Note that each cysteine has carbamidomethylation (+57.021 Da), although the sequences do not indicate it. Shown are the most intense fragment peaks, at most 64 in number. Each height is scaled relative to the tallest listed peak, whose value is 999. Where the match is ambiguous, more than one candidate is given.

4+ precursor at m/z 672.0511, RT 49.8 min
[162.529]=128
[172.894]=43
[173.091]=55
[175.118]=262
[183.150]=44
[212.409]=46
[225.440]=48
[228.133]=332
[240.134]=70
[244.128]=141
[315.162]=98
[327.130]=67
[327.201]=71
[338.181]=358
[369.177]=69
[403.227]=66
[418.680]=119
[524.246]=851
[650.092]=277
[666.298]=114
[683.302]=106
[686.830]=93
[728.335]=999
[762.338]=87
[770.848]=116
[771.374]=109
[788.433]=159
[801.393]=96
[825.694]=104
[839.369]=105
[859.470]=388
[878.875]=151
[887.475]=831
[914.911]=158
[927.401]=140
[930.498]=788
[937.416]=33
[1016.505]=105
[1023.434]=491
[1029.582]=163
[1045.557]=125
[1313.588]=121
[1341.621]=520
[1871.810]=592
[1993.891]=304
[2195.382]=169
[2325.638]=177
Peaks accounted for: 175.12 (y1), 338.18 (y2), 524.25 (y4), 728.34 (y6), 770.85 (y13²⁺), 1871.81 (y16), 914.91 (b16²⁺), 839.37 (y7-H2O), 762.34 (y13-NH3²⁺), 927.40 (y16-H2O²⁺), 240.13 (b2-H2O), 369.18 (b3-H2O), 683.30 (b6-H2O)
Proposed sequence: EKEEGQIDSEARPMNNEGFGEYR (90%)
Molecular formula: C111H169N33O43S; Monoisotopic mass: 2684.1773 Da; Error: -0.7 ppm; Matched intensity: 37%; Bonds covered: 7 of 22; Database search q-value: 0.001; Source protein: Neural cell adhesion molecule L1 (LOC113041494, A0A6P6J6H8); Location: 1164-1186

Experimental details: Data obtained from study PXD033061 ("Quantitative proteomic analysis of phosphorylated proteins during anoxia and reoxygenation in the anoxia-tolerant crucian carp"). The specimen is from Carassius carassius. Sample details: material: brain; extract: phosphopeptides (TiO2 enrichment). Protein digestion was performed with trypsin. Spectrometer: Q Exactive.